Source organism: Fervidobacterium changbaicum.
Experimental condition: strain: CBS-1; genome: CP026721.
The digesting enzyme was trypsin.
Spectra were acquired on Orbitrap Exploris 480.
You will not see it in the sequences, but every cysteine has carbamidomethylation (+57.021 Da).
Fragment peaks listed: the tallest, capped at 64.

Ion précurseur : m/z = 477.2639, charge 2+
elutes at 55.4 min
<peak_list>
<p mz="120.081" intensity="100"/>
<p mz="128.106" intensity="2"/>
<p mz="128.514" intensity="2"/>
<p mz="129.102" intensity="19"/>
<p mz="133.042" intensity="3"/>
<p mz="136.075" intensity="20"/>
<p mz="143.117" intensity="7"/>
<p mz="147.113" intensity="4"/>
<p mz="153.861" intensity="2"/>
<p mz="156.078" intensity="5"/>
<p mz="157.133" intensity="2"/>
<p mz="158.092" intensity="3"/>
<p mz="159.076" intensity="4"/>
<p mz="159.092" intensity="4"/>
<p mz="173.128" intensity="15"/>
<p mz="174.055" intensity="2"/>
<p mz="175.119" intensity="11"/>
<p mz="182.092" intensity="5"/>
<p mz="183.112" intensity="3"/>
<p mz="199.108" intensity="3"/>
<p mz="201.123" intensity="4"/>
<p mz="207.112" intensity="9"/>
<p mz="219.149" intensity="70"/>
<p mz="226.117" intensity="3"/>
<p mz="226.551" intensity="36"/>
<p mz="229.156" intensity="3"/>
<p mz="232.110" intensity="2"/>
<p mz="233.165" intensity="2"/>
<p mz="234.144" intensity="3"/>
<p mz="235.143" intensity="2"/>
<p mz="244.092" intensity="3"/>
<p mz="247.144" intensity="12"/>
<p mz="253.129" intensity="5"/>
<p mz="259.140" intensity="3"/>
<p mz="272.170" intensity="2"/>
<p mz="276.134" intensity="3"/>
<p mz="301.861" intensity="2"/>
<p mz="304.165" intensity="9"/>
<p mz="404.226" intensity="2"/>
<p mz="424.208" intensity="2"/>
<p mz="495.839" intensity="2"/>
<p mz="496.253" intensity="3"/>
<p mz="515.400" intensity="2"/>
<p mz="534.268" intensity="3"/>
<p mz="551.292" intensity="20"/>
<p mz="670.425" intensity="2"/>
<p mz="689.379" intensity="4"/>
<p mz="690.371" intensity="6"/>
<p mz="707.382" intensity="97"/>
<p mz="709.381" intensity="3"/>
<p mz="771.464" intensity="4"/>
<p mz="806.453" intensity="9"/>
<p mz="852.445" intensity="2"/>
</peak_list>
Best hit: FVGVFQTR - 99%
Mods: none; Monoisotopic mass: 952.5131 Da; Error: +0.2 ppm; Explained intensity: 62%; Bonds covered: 6 of 7; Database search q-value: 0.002; Observed mass: 952.513 Da; Cleavage: one end was not made by the enzyme; Order not shown by the fragments: Q6-T7
Explained peaks:
mz,ion
120.081,immonium F
707.382,y6
219.149,a2
551.292,y4
247.144,b2
175.119,y1
304.165,b3
806.453,y7
276.134,int. FQ
158.092,y1-NH3
259.140,y2-NH3
534.268,y4-NH3
404.226,y3